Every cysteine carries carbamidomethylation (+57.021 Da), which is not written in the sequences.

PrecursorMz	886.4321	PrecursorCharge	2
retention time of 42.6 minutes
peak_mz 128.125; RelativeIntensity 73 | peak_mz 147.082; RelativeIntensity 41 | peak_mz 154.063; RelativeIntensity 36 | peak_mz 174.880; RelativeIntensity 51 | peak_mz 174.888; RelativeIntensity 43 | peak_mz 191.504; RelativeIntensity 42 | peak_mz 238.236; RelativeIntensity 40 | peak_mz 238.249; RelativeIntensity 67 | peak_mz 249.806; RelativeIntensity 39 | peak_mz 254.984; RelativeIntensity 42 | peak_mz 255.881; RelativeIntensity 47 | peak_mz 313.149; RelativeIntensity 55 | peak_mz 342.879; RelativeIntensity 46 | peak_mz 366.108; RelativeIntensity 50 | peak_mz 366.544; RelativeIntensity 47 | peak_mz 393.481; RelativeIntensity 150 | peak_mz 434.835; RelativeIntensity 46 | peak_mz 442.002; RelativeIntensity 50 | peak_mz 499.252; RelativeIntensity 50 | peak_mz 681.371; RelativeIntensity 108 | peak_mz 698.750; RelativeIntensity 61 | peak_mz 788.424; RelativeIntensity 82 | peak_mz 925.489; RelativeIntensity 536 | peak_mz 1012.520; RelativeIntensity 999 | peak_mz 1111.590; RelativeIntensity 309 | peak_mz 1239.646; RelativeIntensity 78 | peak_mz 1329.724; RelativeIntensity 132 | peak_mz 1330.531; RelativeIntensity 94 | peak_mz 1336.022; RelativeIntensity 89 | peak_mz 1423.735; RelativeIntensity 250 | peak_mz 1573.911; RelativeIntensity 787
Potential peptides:
1) SSSSPSQVSPFPSGPPAR 0.90
Mods: none | Monoisotopic mass: 1770.8537 Da | Mass error: -2.3 ppm | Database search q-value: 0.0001 | Order taken from the database: P5-S6, P10-F11, P12-R18
Peak annotations: 1012.520 -> y10, 925.489 -> y9, 1111.590 -> y11, 1423.735 -> y14, 681.371 -> y7, 1239.646 -> y12, 313.149 -> int. PSQ, 499.252 -> int. PSQVS

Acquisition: Species: Schistosoma mansoni. Experimental condition: material: esophageal fragment of adult worm; time: adult, 45 days after mouse infection. Digestion was done with trypsin. The spectra were recorded on Q Exactive HF.